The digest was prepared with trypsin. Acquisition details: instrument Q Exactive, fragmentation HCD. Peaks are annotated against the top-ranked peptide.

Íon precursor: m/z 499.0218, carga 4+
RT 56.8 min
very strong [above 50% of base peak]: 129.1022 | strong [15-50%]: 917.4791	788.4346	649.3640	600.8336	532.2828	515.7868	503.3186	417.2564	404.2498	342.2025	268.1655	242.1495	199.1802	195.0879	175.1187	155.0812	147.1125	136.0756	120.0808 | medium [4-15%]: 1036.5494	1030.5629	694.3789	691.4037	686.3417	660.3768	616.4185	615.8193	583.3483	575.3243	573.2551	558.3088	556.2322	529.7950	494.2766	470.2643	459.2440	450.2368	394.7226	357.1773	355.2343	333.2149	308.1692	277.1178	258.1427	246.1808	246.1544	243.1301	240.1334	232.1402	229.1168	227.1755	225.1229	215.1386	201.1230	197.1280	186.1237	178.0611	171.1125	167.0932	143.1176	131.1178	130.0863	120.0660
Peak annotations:
- y1, 147.1125
- y2, 246.1808
- y3, 333.2149
- y4, 404.2498
- y5, 503.3186
- y11++, 532.2828
- b2, 195.0879
- b3, 308.1692
- b6, 691.4037
- b10++, 494.2766
- b11++, 529.7950
- b12++, 558.3088
- b13++, 615.8193
- y1-H2O, 129.1022
- y1-NH3, 130.0863
- y9-H2O, 917.4791
- y9-H2O++, 459.2440
- a2, 167.0932
- internal-PAA, 240.1334
- internal-VAS, 258.1427
Possible sequences:
  GHLNRLPAAGAGDM[Oxidation]IVASVK (prob. 99%)
Calculated mass: 1992.0575 Da
Intensity explained: 36%
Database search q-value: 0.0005
Order not shown by the fragments: G1-H2, N4-L6, P7-A9, M14-I15